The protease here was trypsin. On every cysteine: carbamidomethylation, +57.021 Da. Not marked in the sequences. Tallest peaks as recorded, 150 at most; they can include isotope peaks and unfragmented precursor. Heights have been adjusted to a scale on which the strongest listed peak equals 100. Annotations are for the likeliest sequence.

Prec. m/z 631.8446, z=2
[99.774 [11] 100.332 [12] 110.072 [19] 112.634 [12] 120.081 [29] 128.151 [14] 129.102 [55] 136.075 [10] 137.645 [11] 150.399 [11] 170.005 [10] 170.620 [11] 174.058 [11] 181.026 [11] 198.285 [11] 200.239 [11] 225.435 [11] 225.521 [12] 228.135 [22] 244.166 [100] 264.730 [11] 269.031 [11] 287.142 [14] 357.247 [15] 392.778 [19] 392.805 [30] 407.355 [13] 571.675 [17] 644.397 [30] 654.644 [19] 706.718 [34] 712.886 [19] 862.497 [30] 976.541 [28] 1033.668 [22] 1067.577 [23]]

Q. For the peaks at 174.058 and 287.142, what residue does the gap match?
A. gap=113.084; residue=leucine or isoleucine (L/I); residue mass=113.084

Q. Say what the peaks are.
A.
* 244.166 = y2 +PK
* 357.247 = y3 +L
* 644.397 = y6 +SSL
* 862.497 = y8 +AF
* 976.541 = y9 +N
* 174.058 = b1 +[Acetyl]-M
* 287.142 = b2 +I
* 129.102 = y1-H2O
* 120.081 = imm F

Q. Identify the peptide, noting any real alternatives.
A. [Acetyl]-MINAFSSLLPK (confidence 0.99)

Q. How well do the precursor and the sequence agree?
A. m/z calculated: 631.8443. Resulting error: +0.5 ppm.

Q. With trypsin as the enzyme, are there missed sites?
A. Missed cleavages: none.